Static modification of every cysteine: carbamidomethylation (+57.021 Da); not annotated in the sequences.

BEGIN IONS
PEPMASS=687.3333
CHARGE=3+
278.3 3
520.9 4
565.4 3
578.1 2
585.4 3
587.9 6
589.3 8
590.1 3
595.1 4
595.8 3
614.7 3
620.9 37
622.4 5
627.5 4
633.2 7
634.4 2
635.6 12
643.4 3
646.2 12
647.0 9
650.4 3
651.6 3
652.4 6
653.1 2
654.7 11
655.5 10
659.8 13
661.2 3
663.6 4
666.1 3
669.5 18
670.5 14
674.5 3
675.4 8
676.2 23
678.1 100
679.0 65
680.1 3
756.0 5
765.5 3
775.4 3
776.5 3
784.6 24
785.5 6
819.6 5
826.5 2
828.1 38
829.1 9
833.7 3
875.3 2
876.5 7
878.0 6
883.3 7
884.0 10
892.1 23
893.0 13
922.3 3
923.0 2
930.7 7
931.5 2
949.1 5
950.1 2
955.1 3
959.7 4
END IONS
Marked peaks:
826.5	y7
520.9	y9++
635.6	y11++
756.0	y13++
784.6	y14++
828.1	y15++
892.1	y16++
949.1	y17++
278.3	b2
678.1	b6
Peptide: YNQSGQLTQTIQNHNTGR
Assignment confidence: near certain
PTMs: none; Precursor mass error: -2.5 ppm; Bonds covered: 9 of 17; Neutral mass: 2058.978 Da

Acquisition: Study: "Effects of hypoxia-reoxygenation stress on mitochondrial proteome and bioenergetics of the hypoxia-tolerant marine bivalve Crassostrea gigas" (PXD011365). The material is from Magallana gigas. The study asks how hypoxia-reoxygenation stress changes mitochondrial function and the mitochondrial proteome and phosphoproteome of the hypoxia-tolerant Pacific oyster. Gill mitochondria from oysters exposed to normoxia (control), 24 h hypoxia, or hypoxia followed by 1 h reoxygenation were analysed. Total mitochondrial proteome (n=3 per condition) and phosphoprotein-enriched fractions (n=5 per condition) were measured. Peptides were produced with trypsin as the protease. Fragment m/z values are accurate only to about 0.5.